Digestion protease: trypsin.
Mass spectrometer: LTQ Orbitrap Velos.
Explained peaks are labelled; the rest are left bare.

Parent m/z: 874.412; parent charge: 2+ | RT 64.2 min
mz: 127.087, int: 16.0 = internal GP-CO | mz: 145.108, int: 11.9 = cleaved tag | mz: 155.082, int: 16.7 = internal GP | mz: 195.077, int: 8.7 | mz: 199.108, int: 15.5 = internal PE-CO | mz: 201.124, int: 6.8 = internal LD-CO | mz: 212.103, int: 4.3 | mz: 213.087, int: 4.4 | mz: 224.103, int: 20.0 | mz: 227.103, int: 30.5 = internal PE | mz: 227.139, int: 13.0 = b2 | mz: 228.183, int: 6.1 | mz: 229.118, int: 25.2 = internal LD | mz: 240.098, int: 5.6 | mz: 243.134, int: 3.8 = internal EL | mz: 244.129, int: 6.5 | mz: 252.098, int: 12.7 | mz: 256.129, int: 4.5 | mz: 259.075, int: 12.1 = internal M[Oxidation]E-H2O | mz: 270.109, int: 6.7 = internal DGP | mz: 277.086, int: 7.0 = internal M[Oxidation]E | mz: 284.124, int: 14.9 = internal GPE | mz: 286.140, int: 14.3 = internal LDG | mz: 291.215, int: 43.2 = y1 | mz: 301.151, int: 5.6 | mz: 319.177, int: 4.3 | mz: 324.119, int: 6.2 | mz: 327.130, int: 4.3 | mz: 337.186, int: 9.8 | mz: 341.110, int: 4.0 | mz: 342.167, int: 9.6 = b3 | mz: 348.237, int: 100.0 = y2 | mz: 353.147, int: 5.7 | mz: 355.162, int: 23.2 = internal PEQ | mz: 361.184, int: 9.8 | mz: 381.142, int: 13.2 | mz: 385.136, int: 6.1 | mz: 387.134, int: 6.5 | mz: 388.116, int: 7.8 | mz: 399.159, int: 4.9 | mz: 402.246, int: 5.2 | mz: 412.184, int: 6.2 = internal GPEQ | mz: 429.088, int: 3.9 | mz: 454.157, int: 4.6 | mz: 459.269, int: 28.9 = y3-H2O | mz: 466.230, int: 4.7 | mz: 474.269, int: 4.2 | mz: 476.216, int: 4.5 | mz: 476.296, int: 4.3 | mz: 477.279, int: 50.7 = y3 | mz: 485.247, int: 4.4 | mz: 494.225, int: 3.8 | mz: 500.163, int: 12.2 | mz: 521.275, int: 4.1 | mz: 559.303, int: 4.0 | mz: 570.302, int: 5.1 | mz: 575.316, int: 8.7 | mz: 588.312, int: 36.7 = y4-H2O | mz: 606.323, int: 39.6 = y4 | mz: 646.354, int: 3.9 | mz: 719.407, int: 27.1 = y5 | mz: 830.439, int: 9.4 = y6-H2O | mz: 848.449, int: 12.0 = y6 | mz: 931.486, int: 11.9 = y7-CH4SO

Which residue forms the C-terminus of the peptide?
It is lysine (K).

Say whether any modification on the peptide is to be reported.
Yes, it carries acetylation on the N-terminus, oxidation on M8 and an iTRAQ 4-plex tag on K14.

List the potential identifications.
[Acetyl]-ALDGPEQM[Oxidation]ELEEGK[iTRAQ4plex]
Chance of being right: 0.99
Alternative assignments: -